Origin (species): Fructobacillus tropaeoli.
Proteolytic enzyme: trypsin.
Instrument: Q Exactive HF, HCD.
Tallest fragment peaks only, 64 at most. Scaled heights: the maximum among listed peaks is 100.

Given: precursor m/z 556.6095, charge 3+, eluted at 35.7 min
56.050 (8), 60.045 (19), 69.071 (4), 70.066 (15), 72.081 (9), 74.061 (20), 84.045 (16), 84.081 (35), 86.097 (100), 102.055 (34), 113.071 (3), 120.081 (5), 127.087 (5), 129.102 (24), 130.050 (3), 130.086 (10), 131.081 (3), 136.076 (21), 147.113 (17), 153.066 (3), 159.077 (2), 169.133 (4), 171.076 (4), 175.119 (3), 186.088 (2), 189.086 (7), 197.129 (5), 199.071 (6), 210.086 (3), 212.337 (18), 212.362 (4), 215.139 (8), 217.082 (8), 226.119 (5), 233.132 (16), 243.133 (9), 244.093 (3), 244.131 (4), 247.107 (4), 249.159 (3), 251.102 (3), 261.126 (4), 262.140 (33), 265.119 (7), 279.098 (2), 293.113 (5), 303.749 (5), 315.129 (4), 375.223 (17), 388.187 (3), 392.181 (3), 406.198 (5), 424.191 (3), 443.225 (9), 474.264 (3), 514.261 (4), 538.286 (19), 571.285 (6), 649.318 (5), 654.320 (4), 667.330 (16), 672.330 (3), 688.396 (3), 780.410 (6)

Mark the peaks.
ion	m/z
y1+ +K	147.11
y1++	74.06
y2+ +D	262.14
y3+ +L	375.22
y4+ +Y	538.29
y5+ +E	667.33
y6+ +I	780.41
b4+	443.23
b5+ +A	514.26
b6+ +G	571.29
b7+ +T	672.33
y1-H2O+	129.10
y1-NH3+	130.09
y2-H2O+	244.13
y5-H2O+	649.32
b7-H2O+	654.32
internal-GT-CO	131.08
internal-GT	159.08
internal-TS-H2O	171.08
internal-AN	186.09
internal-TS	189.09
internal-SE-H2O	199.07
internal-EI-CO	215.14
internal-SE	217.08
internal-EI	243.13
internal-NE	244.09
internal-EY-CO	265.12
internal-EY	293.11
internal-ANE	315.13
internal-IEY-H2O	388.19
internal-YLD	392.18
internal-IEY	406.20
immonium S	60.05
immonium E-H2O	84.05
immonium K-NH3	84.08
immonium L/I	86.10
immonium E	102.06
immonium Y	136.08

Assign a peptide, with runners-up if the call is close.
KANEAGTSEIEYLDK
Match probability: 99%
Could also be: none close

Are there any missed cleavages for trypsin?
Number missed: 1, directly after K1.